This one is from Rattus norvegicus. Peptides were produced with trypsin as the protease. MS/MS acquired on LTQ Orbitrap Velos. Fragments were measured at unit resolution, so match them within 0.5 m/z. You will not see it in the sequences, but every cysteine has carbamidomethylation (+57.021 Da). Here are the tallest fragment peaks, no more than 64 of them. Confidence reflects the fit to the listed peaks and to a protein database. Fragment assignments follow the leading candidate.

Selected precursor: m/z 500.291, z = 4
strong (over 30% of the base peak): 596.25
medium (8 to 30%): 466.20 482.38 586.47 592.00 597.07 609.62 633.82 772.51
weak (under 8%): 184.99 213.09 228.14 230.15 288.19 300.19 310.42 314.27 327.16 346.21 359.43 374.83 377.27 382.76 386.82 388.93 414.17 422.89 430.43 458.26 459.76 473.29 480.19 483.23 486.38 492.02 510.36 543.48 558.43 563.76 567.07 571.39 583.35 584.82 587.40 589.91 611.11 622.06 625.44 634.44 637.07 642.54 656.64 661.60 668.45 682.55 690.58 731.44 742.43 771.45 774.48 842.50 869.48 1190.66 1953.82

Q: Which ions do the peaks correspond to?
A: 213.09 b2, 228.14 b4^2, 300.19 y5^2, 327.16 b3, 486.38 y4, 586.47 b11^2, 596.25 y16^3, 609.62 y10^2, 625.44 b6, 633.82 b12-H2O^2 or y17^3, 682.55 b7, 772.51 y14^2

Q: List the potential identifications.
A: VLNKLGGVEFNIDLPNKK [99%]